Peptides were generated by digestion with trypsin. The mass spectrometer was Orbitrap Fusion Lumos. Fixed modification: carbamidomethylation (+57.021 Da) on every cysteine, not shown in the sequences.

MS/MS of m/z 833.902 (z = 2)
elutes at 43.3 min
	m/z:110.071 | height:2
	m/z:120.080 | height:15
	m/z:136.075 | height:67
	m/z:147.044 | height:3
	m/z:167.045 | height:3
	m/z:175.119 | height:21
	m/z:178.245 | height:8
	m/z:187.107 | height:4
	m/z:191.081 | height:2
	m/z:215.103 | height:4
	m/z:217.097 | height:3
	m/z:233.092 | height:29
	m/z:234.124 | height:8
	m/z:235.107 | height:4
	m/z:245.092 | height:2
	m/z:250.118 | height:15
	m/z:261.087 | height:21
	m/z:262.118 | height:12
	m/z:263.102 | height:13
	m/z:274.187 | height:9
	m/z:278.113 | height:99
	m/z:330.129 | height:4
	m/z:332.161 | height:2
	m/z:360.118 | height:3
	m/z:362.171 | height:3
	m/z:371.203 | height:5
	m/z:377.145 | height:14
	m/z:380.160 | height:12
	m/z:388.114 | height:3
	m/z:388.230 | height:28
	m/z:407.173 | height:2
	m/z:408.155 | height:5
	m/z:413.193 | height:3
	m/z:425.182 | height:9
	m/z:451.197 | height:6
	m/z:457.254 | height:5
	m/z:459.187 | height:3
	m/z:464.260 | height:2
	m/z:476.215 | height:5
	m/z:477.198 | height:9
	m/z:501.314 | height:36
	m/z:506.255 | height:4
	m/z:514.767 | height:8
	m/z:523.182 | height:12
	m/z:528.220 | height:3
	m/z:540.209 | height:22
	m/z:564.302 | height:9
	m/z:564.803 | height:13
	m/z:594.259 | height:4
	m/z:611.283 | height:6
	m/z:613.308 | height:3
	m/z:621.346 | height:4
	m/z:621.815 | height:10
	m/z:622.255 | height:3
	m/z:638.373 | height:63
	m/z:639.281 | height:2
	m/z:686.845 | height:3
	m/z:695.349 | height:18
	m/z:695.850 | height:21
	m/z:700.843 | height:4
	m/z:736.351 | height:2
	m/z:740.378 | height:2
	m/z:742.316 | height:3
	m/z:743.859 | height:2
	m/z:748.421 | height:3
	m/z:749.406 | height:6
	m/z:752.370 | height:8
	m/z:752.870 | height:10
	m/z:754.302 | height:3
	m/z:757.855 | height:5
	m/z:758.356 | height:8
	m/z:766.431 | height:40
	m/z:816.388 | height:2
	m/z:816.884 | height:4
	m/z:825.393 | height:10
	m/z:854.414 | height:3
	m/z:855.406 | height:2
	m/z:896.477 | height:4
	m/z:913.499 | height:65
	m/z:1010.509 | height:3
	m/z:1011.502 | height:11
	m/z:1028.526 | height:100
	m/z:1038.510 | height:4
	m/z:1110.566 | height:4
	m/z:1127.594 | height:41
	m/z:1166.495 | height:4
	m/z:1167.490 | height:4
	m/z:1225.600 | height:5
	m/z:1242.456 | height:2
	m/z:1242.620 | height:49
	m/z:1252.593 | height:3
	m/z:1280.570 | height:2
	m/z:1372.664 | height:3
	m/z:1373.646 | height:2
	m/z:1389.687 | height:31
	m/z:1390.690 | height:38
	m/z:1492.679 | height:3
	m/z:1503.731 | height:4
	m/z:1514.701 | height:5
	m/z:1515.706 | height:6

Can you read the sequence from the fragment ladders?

The uncharged mass of the precursor at m/z 833.902 (2+) is 1665.789 Da.

Here is the y series, read from the C-terminus and starting from water plus a proton (19.018):
y1 175.119: +156.101 = R
y2 274.187: +99.068 = V
y3 388.230: +114.043 = N
y4 501.314: +113.084 = L/I
y5 638.373: +137.059 = H
y6 766.431: +128.058 = Q
y7 913.499: +147.068 = F
y8 1028.526: +115.027 = D
y9 1127.594: +99.068 = V
y10 1242.620: +115.026 = D
y11 1389.687: +147.067 = F
y12 1503.731: +114.044 = N
Last y -> MH+ (whole peptide): 163.07 = Y

Series: b; read from: N-terminus; start: a proton (1.007):
b2 278.113: +277.106 = possibly N + Y
b3 425.182: +147.069 = F
b4 540.209: +115.027 = D
b5 639.281: +99.072 = V
b6 754.302: +115.021 = D
b(n) 1166.495: +412.193 = a stretch of undetermined residues
b(n) 1492.679: +326.184 = a stretch of undetermined residues
Mass difference, last b ion to MH+ minus H2O: 156.11 = R

matched_peptide = YNFDVDFQHLNVR; calculated_mass = 1665.790 Da. These steps cannot tell L from I.

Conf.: 99%
Peak annotations:
mz,ion
175.12,y1
274.19,y2
388.23,y3
501.31,y4
638.37,y5
766.43,y6
913.50,y7
457.25,y7++
1028.53,y8
514.77,y8++
1127.59,y9
564.30,y9++
1242.62,y10
621.82,y10++
1389.69,y11
695.35,y11++
1503.73,y12
752.37,y12++
278.11,b2
425.18,b3
540.21,b4
639.28,b5
754.30,b6
1166.50,b9
1492.68,b12
371.20,y3-NH3
621.35,y5-NH3
749.41,y6-NH3
896.48,y7-NH3
1010.51,y8-H2O
1011.50,y8-NH3
506.26,y8-NH3++
1110.57,y9-NH3
1225.60,y10-NH3
1372.66,y11-NH3
743.86,y12-NH3++
261.09,b2-NH3
407.17,b3-H2O
408.16,b3-NH3
523.18,b4-NH3
622.26,b5-NH3
250.12,a2
611.28,a5
825.39,prec-NH3++
187.11,DV-CO internal
215.10,DV internal
234.12,NF-CO internal
235.11,FD-CO internal
262.12,NF internal
263.10,FD internal
330.13,DVD internal
362.17,FDV internal
377.15,NFD internal
413.19,FQH internal
464.26,HLNV internal
476.22,NFDV internal
477.20,FDVD internal
528.22,DFQH internal
110.07,H immonium
120.08,F immonium
136.08,Y immonium
695.85,y11++ M+1
752.87,y12++ M+1
1167.49,b9 M+1
1390.69,y11 M+1